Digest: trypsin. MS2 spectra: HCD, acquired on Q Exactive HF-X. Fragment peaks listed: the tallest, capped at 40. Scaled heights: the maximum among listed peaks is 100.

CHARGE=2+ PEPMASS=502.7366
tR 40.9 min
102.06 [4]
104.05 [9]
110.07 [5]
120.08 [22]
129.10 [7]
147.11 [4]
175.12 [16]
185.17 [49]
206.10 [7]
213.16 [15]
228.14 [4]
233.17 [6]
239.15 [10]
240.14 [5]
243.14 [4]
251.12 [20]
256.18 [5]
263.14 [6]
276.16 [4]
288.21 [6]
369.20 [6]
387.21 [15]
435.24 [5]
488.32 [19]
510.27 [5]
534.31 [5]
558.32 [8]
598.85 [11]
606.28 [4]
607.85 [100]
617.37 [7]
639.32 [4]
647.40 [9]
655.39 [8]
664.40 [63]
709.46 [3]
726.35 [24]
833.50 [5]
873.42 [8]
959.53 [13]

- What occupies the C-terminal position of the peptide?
  R (arginine).

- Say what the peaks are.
  y1 at 175.12 | y4 at 510.27 | y5 at 639.32 | y6 at 726.35 | y7 at 873.42 | a2 at 251.12 | immonium E at 102.06 | immonium M at 104.05 | immonium F at 120.08

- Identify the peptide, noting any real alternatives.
  MFSETFSR
Certainty: 0.99
Likely also present: ATSVIVPYR (2+), giving y3 at 435.24 | y4 at 534.31 | y5 at 647.40 | y7 at 833.50